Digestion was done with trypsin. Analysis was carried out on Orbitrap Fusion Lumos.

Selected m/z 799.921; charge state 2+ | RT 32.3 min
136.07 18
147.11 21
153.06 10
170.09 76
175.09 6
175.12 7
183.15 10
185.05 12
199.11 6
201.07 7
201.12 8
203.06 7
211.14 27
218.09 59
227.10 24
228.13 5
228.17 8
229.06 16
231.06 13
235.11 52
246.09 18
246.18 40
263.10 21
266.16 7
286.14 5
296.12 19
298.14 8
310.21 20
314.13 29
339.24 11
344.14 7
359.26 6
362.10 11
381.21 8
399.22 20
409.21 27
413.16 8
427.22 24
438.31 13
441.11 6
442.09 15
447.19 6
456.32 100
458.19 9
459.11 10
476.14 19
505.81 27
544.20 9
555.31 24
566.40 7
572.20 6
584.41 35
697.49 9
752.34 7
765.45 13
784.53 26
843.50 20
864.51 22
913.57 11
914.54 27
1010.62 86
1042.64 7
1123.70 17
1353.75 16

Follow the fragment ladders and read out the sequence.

With a charge of 2+, the precursor at m/z 799.921 amounts to 1597.827 Da as a neutral molecule.

The y-ion series, read from the C-terminus, with a start of 19.018 (water plus a proton):
y1 147.11: +128.09 = K
y2 246.18: +99.07 = V
y3 359.26: +113.08 = L/I
y4 456.32: +97.06 = P
y5 584.41: +128.09 = K
y6 697.49: +113.08 = L/I
y7 784.53: +87.04 = S
y8 913.57: +129.04 = E
y9 1010.62: +97.05 = P
y10 1123.70: +113.08 = L/I
y12 1353.75: +230.05 = possibly D + D
Taking the last y ion from MH+ leaves 245.08 = a gap that could be M + N

The b series is read from the N-terminus and starts from a proton (1.007):
b2 246.09: +245.08 = a gap that could be M + N
b4 476.14: +230.05 = possibly D + D

So far the sequence reads [245.08 Da][230.05 Da]LPESLKPLVK, with masses in place of the unread parts. Read L as L or I.

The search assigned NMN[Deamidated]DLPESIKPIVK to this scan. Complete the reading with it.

245.08 = NM (calculated 245.083)
230.05 = N[Deamidated]D (calculated 230.054)
The peptide's calculated mass is 1597.839 Da.

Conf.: 95%
Fragment assignments:
456.32: y4
1010.62: y9
218.09: a2
246.18: y2
584.41: y5
314.13: internal PES
505.81: y9(2+)
211.14: internal LP
784.53: y7
427.22: internal LPES
227.10: internal PE
555.31: internal PESIK
147.11: y1
310.21: internal PIV
296.12: internal PES-18
476.14: b4
246.09: b2
1123.70: y10
229.06: b2-17
1353.75: y12
438.31: y4-18
231.06: internal N[Deamidated]D
913.57: y8
339.24: internal IKP
362.10: internal MN[Deamidated]D
459.11: b4-17
183.15: internal LP-28
697.49: y6
201.12: internal SI
228.17: y2-18
203.06: internal N[Deamidated]D-28
344.14: internal N[Deamidated]DL
199.11: internal PE-28
359.26: y3
572.20: b5-17